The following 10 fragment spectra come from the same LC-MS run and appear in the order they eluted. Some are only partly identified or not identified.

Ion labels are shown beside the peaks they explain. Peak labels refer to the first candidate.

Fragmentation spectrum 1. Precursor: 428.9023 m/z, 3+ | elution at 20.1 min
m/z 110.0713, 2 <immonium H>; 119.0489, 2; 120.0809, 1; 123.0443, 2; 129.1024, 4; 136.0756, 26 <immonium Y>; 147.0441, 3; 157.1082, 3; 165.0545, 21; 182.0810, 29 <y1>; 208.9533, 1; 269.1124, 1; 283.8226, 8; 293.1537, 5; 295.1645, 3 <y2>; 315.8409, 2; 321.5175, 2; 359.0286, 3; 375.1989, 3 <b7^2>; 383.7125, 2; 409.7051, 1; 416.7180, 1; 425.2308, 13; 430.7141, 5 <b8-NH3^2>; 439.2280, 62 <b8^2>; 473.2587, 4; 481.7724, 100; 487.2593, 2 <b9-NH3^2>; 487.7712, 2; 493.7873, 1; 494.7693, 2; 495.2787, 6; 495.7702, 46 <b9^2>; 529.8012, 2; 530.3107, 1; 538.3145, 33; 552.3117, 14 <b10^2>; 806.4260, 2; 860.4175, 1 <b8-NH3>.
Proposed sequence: RHGGRQGQIIY
Confidence: 0.90
Molecular formula: C55H89N21O15
Calculated monoisotopic mass: 1283.6847 Da
Mass error: +0.3 ppm
Intensity explained: 46%
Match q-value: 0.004
Stretches of unproven order: R1-G7

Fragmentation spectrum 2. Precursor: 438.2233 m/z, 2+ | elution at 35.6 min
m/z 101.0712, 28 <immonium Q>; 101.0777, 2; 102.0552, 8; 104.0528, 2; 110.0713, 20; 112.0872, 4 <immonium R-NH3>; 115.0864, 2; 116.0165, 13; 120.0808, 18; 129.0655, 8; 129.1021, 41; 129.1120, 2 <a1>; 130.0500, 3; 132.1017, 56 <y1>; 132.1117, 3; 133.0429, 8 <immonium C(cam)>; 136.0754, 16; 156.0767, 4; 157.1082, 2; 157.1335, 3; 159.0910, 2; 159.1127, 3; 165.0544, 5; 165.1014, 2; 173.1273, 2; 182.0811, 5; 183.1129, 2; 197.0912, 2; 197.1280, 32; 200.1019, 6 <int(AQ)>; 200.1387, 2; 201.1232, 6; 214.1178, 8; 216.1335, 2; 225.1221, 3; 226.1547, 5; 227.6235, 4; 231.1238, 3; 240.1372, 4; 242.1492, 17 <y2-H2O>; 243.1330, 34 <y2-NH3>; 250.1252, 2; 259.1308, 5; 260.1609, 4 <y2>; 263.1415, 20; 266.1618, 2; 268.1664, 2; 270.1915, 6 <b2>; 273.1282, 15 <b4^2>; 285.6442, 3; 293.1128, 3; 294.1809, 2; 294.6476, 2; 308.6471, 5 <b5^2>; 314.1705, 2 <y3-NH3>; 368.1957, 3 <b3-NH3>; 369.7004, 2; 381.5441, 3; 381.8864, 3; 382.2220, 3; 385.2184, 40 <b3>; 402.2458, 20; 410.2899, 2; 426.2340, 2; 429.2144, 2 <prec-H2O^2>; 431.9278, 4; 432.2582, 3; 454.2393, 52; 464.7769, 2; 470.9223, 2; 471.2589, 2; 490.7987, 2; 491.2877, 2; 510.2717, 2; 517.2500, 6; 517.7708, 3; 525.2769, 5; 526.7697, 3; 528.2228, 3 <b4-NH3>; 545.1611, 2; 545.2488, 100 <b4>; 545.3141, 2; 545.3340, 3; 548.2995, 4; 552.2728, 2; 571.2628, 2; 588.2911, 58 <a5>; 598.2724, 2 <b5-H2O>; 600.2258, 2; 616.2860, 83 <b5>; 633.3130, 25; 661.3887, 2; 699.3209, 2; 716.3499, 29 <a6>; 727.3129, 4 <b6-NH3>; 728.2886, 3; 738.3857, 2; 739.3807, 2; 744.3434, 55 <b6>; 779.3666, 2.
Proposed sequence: RLDC(cam)AQL
Confidence: 0.90
Molecular formula: C35H62N12O12S
Calculated monoisotopic mass: 874.4331 Da
Mass error: -1.2 ppm
Intensity explained: 55%
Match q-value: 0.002
Stretches of unproven order: R1-L2

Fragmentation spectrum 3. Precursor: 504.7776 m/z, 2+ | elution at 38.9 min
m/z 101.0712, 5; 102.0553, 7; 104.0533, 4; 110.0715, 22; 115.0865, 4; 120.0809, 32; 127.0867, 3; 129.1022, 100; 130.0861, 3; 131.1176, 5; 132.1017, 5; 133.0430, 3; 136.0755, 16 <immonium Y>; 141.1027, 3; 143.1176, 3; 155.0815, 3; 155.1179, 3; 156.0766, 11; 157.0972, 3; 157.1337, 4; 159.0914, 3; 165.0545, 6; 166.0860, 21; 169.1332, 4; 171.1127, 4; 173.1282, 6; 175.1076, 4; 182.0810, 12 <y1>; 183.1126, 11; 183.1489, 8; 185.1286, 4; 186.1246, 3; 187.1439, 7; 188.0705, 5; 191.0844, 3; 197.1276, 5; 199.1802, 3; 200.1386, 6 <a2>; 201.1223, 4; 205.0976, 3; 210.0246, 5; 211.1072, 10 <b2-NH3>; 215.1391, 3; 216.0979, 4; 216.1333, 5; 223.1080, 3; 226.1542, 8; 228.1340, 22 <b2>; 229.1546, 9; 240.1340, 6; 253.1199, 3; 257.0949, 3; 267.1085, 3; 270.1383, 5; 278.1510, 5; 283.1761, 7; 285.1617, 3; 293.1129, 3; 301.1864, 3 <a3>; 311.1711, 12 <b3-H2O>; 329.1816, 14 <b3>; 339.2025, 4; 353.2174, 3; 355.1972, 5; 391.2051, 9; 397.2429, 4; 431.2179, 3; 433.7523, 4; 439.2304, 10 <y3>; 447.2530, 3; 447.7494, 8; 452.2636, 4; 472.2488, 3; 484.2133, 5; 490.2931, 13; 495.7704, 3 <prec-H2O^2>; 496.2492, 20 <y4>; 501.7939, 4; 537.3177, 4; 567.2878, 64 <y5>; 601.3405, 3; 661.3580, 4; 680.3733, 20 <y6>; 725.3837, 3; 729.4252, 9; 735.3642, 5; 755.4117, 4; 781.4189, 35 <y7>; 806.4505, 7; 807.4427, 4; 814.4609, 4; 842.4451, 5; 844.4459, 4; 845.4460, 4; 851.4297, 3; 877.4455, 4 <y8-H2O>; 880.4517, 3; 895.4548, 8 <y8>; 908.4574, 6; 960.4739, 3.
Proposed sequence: LNTIAGRTY
Confidence: 0.99
Molecular formula: C44H73N13O14
Calculated monoisotopic mass: 1007.5400 Da
Mass error: +0.6 ppm
Intensity explained: 32%
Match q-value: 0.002
Stretches of unproven order: R7-T8

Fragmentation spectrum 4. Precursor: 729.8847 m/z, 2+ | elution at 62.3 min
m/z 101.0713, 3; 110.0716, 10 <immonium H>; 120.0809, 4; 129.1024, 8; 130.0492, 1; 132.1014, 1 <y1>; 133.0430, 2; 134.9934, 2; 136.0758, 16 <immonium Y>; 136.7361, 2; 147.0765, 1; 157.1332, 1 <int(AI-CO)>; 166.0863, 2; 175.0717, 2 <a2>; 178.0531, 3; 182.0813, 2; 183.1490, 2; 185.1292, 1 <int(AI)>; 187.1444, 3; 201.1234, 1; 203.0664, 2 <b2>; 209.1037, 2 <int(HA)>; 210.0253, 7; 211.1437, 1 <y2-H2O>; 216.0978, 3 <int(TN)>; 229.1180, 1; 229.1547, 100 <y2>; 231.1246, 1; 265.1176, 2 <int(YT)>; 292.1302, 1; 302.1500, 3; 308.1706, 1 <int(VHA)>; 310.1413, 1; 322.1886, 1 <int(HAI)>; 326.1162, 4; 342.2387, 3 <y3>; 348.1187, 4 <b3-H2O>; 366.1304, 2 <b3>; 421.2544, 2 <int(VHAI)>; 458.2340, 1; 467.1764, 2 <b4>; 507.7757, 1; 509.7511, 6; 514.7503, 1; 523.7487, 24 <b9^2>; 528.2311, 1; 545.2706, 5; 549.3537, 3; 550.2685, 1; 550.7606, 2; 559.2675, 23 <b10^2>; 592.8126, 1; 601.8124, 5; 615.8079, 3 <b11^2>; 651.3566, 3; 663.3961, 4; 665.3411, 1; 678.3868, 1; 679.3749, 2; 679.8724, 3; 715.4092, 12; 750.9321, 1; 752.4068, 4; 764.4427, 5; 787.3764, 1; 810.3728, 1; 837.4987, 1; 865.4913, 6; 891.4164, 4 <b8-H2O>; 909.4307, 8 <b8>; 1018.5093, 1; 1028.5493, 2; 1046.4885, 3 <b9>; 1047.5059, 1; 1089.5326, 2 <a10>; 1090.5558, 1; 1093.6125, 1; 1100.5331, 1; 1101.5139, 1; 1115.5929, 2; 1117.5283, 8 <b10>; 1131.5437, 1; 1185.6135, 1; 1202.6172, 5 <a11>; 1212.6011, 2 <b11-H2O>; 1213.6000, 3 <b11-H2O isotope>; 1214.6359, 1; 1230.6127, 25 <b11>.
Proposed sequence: DSYTTNKVHAIPL
Confidence: 0.99
Molecular formula: C65H103N17O21
Calculated monoisotopic mass: 1457.7514 Da
Mass error: +2.3 ppm
Intensity explained: 65%
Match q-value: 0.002
Stretches of unproven order: D1-S2, T5-V8

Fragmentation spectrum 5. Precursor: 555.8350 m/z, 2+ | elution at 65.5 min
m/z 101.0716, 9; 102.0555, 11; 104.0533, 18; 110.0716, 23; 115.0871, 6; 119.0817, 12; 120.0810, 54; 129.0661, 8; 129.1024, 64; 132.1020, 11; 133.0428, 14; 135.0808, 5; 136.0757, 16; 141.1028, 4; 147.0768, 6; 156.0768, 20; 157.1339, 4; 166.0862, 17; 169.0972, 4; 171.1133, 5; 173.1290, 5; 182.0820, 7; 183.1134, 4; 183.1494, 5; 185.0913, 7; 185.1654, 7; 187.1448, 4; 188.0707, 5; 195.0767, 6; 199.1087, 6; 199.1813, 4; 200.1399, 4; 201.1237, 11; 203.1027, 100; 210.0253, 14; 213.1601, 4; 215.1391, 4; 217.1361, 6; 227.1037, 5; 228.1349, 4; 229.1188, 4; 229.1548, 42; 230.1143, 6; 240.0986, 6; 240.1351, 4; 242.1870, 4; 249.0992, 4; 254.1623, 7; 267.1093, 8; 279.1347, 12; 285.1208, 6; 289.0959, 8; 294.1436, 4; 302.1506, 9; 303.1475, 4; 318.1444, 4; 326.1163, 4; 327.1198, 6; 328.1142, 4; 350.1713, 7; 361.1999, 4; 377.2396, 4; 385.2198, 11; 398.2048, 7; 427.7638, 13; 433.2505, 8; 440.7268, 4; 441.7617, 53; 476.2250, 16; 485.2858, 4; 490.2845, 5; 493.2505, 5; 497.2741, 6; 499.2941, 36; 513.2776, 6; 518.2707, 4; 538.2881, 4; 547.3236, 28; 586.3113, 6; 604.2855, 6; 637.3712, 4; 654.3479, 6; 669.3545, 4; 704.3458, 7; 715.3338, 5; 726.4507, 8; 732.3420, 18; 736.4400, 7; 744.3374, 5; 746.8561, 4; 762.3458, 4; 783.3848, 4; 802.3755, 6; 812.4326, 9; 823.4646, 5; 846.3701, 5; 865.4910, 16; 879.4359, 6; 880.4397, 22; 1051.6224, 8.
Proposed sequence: unidentified

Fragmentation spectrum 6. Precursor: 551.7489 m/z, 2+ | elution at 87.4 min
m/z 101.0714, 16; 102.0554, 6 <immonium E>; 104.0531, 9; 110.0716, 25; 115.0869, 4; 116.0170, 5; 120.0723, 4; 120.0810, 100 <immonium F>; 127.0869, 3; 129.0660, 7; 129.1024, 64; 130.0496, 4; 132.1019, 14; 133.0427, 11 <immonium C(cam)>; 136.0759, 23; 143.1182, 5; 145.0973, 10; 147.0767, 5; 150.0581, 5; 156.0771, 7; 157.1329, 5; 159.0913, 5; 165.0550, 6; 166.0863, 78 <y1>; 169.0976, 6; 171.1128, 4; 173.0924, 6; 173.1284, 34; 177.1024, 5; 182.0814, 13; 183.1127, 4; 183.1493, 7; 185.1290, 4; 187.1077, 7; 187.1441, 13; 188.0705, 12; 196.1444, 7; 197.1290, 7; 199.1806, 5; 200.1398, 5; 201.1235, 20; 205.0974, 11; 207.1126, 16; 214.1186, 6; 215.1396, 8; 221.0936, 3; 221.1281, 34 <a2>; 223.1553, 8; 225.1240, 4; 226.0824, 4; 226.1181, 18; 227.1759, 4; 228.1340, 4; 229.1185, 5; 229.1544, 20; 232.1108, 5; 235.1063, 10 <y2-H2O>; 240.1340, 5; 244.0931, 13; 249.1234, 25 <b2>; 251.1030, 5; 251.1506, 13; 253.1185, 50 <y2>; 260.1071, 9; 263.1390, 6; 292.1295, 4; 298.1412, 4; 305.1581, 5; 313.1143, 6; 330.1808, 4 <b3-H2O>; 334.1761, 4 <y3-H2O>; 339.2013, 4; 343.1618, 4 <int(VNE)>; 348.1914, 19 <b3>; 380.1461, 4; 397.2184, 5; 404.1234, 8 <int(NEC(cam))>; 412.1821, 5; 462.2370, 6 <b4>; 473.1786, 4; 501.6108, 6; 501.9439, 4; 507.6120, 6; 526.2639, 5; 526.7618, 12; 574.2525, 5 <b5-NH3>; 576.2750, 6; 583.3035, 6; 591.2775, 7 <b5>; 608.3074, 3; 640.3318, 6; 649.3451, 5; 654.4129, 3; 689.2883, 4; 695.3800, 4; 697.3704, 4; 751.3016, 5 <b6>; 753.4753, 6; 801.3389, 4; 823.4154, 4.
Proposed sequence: TFVNEC(cam)VSF
Confidence: 0.98
Molecular formula: C49H71N11O16S
Calculated monoisotopic mass: 1101.4801 Da
Mass error: +2.9 ppm
Intensity explained: 36%
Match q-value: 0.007
Stretches of unproven order: T1-F2

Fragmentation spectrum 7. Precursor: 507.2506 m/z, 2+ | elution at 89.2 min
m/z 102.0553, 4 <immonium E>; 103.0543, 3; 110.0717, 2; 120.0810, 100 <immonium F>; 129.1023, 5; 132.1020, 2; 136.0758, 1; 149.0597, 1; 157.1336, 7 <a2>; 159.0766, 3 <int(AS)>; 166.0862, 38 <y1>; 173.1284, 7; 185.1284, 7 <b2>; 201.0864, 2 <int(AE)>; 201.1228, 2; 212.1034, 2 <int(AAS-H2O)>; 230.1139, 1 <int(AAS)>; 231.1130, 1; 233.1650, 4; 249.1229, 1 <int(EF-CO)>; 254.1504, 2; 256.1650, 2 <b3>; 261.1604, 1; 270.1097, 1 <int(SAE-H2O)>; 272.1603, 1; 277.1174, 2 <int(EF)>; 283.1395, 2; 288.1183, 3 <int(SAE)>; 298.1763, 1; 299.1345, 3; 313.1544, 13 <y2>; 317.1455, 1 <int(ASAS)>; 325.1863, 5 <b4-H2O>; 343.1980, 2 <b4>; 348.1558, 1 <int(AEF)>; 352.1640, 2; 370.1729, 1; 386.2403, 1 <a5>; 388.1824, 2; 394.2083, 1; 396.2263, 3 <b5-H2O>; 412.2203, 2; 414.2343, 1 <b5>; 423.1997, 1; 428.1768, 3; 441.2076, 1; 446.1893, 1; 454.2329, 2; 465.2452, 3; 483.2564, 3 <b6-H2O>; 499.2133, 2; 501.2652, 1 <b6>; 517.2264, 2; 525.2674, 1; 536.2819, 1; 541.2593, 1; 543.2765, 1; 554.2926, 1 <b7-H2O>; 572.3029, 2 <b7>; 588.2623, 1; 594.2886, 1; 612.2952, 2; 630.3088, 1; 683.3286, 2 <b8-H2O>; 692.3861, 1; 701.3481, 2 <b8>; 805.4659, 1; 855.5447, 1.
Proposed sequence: LAASASAEFF
Confidence: 0.99
Molecular formula: C47H68N10O15
Calculated monoisotopic mass: 1012.4866 Da
Mass error: +0.1 ppm
Intensity explained: 74%
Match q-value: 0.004
Stretches of unproven order: L1-A2

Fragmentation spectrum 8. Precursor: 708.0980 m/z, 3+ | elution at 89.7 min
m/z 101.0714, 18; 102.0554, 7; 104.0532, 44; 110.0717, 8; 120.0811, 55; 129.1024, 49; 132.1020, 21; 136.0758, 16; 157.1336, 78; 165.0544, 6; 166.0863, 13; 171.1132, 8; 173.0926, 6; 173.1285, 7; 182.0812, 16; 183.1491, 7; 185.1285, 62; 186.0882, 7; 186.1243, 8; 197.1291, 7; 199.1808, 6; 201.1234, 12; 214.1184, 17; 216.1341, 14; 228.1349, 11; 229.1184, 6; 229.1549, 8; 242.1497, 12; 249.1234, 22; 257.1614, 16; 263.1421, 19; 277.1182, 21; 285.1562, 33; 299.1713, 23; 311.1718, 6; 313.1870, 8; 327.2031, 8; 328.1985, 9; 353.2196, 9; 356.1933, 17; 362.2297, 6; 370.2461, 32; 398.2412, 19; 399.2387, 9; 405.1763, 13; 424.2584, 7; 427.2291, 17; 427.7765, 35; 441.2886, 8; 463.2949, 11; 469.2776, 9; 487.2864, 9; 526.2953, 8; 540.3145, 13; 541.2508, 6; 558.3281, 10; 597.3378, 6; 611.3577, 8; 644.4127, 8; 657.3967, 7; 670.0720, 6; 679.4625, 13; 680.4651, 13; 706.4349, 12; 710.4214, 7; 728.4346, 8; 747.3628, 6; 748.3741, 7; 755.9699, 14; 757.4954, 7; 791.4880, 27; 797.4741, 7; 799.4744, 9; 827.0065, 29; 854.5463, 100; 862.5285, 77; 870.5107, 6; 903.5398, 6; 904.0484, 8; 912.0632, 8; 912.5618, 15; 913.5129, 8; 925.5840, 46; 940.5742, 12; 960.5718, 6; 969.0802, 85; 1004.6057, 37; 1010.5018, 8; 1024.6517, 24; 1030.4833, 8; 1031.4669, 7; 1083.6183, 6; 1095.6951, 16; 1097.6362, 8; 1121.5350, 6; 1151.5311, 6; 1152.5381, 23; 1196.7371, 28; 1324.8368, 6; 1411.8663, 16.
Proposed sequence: no confident match

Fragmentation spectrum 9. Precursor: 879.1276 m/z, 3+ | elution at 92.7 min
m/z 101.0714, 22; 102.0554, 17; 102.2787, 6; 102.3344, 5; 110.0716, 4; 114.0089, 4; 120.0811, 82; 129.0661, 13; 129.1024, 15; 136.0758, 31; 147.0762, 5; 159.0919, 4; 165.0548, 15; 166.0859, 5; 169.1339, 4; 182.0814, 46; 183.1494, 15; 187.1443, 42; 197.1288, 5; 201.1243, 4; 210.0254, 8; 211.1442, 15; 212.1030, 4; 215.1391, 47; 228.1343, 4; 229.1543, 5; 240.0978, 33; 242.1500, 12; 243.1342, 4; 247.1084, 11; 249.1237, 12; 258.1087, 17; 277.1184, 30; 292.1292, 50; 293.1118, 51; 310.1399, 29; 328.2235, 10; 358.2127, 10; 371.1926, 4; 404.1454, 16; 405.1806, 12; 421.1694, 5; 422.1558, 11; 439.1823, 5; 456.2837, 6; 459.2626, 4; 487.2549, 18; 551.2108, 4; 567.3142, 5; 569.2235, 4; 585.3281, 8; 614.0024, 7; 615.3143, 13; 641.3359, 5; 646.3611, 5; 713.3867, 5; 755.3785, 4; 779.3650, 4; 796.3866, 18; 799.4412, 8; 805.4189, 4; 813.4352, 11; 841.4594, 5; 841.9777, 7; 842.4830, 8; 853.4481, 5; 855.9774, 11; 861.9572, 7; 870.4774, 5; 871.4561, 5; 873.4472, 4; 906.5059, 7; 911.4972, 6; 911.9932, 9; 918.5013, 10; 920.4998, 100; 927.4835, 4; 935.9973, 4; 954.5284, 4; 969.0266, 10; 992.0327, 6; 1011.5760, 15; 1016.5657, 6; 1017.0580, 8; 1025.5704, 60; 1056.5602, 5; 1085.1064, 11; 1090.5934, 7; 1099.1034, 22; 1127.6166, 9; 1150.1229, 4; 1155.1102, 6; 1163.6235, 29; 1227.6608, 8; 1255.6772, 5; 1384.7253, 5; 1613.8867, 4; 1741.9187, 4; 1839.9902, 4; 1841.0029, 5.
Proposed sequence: unassigned

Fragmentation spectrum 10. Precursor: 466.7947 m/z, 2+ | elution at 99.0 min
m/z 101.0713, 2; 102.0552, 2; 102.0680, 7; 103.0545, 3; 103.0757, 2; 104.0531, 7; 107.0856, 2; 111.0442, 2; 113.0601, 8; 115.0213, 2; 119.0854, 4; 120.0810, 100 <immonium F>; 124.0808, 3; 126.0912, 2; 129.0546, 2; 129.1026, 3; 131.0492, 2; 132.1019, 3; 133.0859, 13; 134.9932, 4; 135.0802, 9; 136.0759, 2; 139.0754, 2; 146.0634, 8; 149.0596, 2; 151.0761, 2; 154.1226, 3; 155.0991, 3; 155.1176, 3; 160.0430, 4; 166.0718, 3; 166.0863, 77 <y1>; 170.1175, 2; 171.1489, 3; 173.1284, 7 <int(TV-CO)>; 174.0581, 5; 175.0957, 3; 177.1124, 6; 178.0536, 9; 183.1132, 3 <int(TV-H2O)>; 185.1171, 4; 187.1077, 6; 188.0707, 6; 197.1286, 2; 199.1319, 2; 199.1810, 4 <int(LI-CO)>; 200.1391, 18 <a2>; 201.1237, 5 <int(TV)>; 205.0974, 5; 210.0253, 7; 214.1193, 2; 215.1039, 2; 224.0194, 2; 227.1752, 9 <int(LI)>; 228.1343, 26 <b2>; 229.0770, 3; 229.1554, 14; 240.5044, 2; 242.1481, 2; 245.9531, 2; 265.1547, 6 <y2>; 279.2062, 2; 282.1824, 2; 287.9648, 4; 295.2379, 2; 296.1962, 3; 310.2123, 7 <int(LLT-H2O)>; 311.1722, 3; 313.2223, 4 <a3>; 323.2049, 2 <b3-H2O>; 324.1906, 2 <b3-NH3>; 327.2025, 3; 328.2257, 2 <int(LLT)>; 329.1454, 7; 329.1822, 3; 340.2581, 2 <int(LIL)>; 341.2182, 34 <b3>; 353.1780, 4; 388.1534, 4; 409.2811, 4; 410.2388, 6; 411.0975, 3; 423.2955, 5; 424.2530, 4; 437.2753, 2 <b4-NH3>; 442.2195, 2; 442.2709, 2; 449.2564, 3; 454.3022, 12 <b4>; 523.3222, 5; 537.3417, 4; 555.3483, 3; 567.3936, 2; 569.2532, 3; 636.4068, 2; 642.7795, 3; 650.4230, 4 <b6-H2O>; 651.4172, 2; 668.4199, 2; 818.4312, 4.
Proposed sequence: NLILLTVF
Confidence: 0.60
Lower-ranked matches: NLLTLLVF 0.35

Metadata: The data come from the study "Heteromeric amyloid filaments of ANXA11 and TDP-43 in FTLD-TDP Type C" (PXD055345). The sample material stems from Homo sapiens. The peptides come from proteins digested with chymotrypsin. Spectra were recorded on Q Exactive Plus using HCD fragmentation.